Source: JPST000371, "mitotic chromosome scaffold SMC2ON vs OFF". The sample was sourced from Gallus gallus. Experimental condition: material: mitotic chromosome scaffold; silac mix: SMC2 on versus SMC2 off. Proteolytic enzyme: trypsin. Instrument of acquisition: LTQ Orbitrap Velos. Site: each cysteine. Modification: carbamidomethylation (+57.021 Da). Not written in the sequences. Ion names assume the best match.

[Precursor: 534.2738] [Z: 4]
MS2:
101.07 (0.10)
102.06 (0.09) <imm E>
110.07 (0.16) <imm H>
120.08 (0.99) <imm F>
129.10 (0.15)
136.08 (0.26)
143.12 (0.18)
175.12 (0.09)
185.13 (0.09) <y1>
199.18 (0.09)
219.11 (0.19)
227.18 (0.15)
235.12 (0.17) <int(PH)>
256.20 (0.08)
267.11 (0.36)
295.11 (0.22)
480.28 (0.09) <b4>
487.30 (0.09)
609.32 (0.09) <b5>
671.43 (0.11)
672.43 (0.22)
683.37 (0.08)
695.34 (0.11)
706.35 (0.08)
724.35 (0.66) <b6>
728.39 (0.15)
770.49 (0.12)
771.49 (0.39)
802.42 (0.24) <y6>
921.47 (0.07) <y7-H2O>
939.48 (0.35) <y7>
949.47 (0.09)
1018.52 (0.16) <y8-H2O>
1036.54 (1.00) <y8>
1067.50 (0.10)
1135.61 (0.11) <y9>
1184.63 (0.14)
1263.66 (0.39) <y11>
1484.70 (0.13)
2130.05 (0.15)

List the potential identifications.
LR[Label:13C(6)15N(4)]AEEDFGAVPHSFVFHR[Label:13C(6)15N(4)] - high